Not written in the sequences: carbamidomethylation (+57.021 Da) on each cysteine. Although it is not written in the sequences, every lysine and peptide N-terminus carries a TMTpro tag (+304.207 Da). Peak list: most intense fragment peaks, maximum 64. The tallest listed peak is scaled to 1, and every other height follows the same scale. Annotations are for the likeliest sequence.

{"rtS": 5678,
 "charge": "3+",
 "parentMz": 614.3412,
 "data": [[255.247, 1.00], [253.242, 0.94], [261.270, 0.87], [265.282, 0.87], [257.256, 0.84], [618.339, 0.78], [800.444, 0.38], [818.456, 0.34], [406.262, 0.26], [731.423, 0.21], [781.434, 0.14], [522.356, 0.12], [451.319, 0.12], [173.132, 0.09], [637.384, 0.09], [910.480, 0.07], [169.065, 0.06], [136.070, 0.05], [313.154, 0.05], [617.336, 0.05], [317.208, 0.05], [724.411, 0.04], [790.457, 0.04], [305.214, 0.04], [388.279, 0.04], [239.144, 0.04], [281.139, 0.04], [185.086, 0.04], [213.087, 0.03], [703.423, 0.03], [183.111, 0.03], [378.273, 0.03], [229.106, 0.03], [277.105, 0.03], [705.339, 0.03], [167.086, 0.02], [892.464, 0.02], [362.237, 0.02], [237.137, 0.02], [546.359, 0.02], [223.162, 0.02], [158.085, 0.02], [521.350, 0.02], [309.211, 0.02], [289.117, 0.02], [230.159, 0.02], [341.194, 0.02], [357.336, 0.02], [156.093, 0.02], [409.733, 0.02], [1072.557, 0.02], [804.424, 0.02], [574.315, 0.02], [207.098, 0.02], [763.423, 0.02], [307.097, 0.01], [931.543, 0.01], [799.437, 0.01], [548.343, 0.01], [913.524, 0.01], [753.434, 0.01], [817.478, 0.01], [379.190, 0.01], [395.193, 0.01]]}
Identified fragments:
451.32 y1
522.36 y2
637.38 y3
724.41 y4
781.43 y5
910.48 y6
406.26 b1
618.34 b3
731.42 b4
818.46 b5
931.54 b6
763.42 y5-H2O
892.46 y6-H2O
800.44 b5-H2O
913.52 b6-H2O
790.46 a5
305.21 tag ion
First choice: TPDISIEGSDAK (prob. 99%)
Molecular formula: C67[13C]14H135N15[15N]4O28; Calculated mass: 1840.0075 Da; Mass error: -3.1 ppm; Cleavages seen: 10 of 11; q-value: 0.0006; Order taken from the database: P2-D3

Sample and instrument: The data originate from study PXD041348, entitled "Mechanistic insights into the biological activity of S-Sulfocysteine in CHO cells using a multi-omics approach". The biological source of the sample is Cricetulus griseus. Sample details: run type: fraction series; strain: CHO-K1 GS; material: cells; extract: tryptic peptides, high pH reversed-phase fraction; fraction: fraction 2. The protease here was trypsin. Data were collected on timsTOF Pro.